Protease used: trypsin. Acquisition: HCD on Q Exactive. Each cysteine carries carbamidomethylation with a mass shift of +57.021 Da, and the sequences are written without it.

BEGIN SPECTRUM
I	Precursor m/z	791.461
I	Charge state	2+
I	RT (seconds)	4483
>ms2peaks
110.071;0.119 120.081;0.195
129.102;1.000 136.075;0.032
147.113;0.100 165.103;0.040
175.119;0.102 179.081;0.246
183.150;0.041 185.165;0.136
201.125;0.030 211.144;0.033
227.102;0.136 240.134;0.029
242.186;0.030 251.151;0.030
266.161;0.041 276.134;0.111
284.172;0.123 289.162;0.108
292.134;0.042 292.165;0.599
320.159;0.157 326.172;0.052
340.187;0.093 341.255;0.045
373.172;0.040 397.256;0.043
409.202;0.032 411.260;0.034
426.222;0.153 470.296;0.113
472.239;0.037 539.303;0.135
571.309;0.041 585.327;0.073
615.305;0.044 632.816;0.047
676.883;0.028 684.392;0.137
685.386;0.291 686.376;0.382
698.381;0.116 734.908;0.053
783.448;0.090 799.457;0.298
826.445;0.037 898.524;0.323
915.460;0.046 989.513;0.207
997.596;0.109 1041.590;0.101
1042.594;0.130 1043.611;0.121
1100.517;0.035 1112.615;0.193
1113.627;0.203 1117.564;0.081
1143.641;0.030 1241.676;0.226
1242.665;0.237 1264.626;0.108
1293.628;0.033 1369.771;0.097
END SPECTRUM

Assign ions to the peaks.
y(5) (686.376), y(7) (898.524), y(6) (799.457), y(11)++ (685.386), y(10) (1241.676), y(9) isotope (1113.627), immonium F (120.081), y(9) (1112.615), y(3) (426.222), b(6) (684.392), a(2) (185.165), y(4) (539.303), b(9) (1043.611), immonium H (110.071), b(4) (470.296), y(8) (997.596), y(2) (289.162), y(1) (175.119), y(11) (1369.771), b(7) (783.448), b(5) (585.327), b(3) (341.255), int(KED) (373.172), int(KEDV) (472.239), y(3)-NH3 (409.202), int(IH) (251.151), int(LK) (242.186), y(11)-NH3++ (676.883)

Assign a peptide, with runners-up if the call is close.
VLKEDVVLFIHNR
Probability correct: 0.99

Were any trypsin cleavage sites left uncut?
Yes, 1; the enzyme did not cut after K3.

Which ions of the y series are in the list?
y1, y2, y3, y4, y5, y6, y7, y8, y9, y10 and y11.